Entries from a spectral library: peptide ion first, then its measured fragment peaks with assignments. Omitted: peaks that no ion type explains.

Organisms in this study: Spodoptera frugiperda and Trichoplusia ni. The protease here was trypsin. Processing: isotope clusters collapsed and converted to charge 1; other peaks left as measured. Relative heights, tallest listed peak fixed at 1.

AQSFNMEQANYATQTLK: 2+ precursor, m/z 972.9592
147.113 : 0.14 y1
183.077 : 0.30 b2-17
200.103 : 1.00 b2
260.196 : 0.17 y2
269.125 : 0.57 b3-18
287.136 : 0.65 b3
349.152 : 0.62 int SFN
489.305 : 0.21 y4
531.216 : 0.20 b5-17
590.351 : 0.66 y5
661.392 : 0.32 y6
824.443 : 0.28 y7
921.483 : 0.17 y8-17
938.489 : 0.23 y8
1009.529 : 0.78 y9
1120.573 : 0.21 y10-17
1137.592 : 0.46 y10
1266.639 : 0.54 y11
1397.671 : 0.77 y12
1511.711 : 0.30 y13
Probability: 99%

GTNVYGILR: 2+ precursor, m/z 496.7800
131.082 : 0.05 a2
136.075 : 0.05 imm(Y)
141.066 : 0.07 b2-18
159.076 : 0.05 b2
175.119 : 0.08 y1
186.124 : 0.12 int NV-28
214.119 : 0.02 int NV
216.097 : 0.01 int TN
255.110 : 0.10 b3-18
271.176 : 0.04 y2-17
273.119 : 0.12 b3
288.203 : 0.06 y2
344.195 : 0.06 a4
372.190 : 0.03 b4
401.288 : 0.01 y3
458.309 : 0.37 y4
604.349 : 0.03 y5-17
621.373 : 1.00 y5
720.441 : 0.20 y6
817.461 : 0.03 y7-17
834.484 : 0.21 y7
Probability: 99%

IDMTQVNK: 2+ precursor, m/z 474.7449
129.102 : 0.23 y1-18
130.087 : 0.17 y1-17
147.113 : 0.38 y1
201.123 : 0.29 a2
229.119 : 0.32 b2
261.156 : 0.34 y2
360.223 : 0.11 y3
488.281 : 0.08 y4
589.331 : 0.12 y5
720.374 : 0.53 y6
835.395 : 1.00 y7
Probability: 99%

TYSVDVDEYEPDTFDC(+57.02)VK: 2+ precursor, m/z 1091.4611
136.076 : 0.04 imm(Y)
147.113 : 0.01 y1
159.112 : 0.03 int SV-28
187.108 : 0.07 int SV
215.103 : 0.06 int VD
237.124 : 0.41 a2
245.080 : 0.02 int DE
265.118 : 0.22 b2
284.123 : 0.02 int SVD-18
302.134 : 0.14 int SVD
330.132 : 0.04 int DVD
334.141 : 0.30 b3-18
344.144 : 0.02 int VDE
352.151 : 0.13 b3
406.214 : 0.16 y3
433.209 : 0.07 b4-18
459.173 : 0.04 int DVDE
465.200 : 0.02 int YSVD
521.238 : 0.12 y4
548.237 : 0.09 b5-18
566.248 : 0.09 b5
647.300 : 0.03 b6-18
668.308 : 0.10 y5
769.357 : 0.19 y6
884.389 : 0.02 y7
963.423 : 0.08 y8-18
981.435 : 1.00 y8
1110.480 : 0.22 y9
1273.538 : 0.29 y10
1384.567 : 0.03 y11-18
1402.591 : 0.12 y11
1499.612 : 0.02 y12-18
1517.607 : 0.38 y12
1616.677 : 0.12 y13
1731.696 : 0.19 y14
Probability: 99%

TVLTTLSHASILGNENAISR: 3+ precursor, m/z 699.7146
173.129 : 1.00 a2
175.120 : 0.03 y1
187.144 : 0.04 int LT-28
201.124 : 0.42 b2
215.140 : 0.03 int LT
301.113 : 0.03 int GNE
314.207 : 0.04 b3
560.316 : 0.13 y5
672.337 : 0.05 y6-17
689.350 : 0.06 y6
734.881 : 0.05 y14(2+)
803.400 : 0.05 y7
860.425 : 0.77 y8
924.509 : 0.12 b9
940.503 : 0.10 y18-17(2+)
973.505 : 0.44 y9
993.536 : 0.05 b10-18
1086.587 : 0.05 y10
1173.635 : 0.21 y11
1244.643 : 0.25 y12
1381.719 : 0.10 y13
1468.730 : 0.05 y14
1783.929 : 0.27 y17
1897.019 : 0.84 y18
Probability: 99%